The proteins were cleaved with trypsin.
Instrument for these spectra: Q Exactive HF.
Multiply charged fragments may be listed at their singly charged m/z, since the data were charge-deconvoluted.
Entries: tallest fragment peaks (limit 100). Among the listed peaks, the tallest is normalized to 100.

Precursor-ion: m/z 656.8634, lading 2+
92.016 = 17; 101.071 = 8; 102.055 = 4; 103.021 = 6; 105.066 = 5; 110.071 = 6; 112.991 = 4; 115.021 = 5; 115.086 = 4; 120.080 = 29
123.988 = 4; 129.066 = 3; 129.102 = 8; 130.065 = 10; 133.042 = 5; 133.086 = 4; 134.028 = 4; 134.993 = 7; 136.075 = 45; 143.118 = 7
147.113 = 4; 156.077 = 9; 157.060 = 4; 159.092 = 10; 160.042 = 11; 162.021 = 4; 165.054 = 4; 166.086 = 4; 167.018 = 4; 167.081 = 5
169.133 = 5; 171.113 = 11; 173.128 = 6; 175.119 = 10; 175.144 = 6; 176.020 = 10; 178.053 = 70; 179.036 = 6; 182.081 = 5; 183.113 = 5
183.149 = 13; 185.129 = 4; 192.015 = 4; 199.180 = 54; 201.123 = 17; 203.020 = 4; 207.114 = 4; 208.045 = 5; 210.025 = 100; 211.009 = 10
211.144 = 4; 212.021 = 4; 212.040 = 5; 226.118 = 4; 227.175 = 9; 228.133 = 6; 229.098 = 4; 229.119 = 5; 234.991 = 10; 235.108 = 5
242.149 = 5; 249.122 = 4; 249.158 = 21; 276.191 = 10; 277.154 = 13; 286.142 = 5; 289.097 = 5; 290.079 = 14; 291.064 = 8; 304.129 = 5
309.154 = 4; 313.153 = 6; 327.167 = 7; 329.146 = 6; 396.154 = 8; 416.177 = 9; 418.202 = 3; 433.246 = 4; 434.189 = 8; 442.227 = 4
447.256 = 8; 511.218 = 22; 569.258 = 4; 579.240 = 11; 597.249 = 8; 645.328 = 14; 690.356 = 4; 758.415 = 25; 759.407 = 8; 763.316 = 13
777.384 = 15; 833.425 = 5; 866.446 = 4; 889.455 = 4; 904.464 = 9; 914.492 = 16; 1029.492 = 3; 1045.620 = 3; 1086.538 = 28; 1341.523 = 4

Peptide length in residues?
The peptide is 12 residues long.

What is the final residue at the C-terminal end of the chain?
Arginine, R.

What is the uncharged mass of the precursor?
1311.712 Da. Working: subtract the proton mass 1.00728 from the m/z, then multiply by 2.

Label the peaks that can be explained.
175.119 y1 | 418.202 y3 | 645.328 y5 | 758.415 y6 | 914.492 y8 | 1086.538 y10 | 227.175 b2 | 199.180 a2 | 102.055 immonium E

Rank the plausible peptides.
1) LIGDGVINLNER, probability 99%

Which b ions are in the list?
b2.

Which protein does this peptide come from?
Ankyrin repeat domain-containing protein 42 (Ankrd42, Q3V096), residues 283 to 294.

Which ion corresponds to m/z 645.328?
The signal at m/z 645.328 corresponds to y5, namely the last 5 residues (NLNER), charge 1+.